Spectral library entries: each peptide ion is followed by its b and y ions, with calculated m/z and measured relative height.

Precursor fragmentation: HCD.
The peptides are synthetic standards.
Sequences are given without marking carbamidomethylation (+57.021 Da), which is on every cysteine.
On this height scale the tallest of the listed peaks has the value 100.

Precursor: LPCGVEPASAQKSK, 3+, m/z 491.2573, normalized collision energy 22
147.113	13	y1
211.144	26	b2
324.687	34	y6++
408.732	73	y8++
527.265	23	b5
551.299	44	y11++
631.314	100	y12++
648.367	61	y6
656.307	89	b6
679.840	75	y13++
824.397	19	b8

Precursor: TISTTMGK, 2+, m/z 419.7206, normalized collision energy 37
147.113	21	y1
204.134	100	y2
215.139	19	b2
302.171	2	b3
335.175	63	y3
436.222	41	y4
537.270	13	y5
624.302	68	y6
737.386	2	y7

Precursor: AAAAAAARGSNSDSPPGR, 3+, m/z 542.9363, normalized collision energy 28
143.081	30	b2
175.119	1	y1
213.627	4	y4++
214.119	29	b3
285.156	17	b4
314.656	1	y6++
329.193	4	y3
356.193	8	b5
356.198	8	b9++
358.172	1	y7++
415.194	1	y8++
426.246	11	y4
427.230	3	b6
498.267	1	b7
500.252	1	b12++
513.278	24	y5
557.765	1	b13++
565.271	4	y11++
600.789	21	y12++
601.281	9	b14++
628.305	6	y6
636.308	57	y13++
649.808	1	b15++
671.827	100	y14++
698.334	3	b16++
707.345	67	y15++
711.390	1	b9
715.337	3	y7
742.864	79	y16++
778.382	5	y17++
798.422	1	b10
829.380	1	y8
912.465	1	b11
973.433	2	y10
1114.524	1	b13
1201.556	1	b14

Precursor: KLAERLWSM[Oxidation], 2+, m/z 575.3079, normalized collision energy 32
166.053	54	y1
242.186	10	b2
253.085	22	y2
313.223	2	b3
439.165	4	y3
442.266	2	b4
449.269	4	b7++
492.785	9	b8++
598.367	7	b5
708.350	8	y5
711.451	6	b6
837.392	16	y6
897.531	15	b7
908.429	100	y7
1021.514	51	y8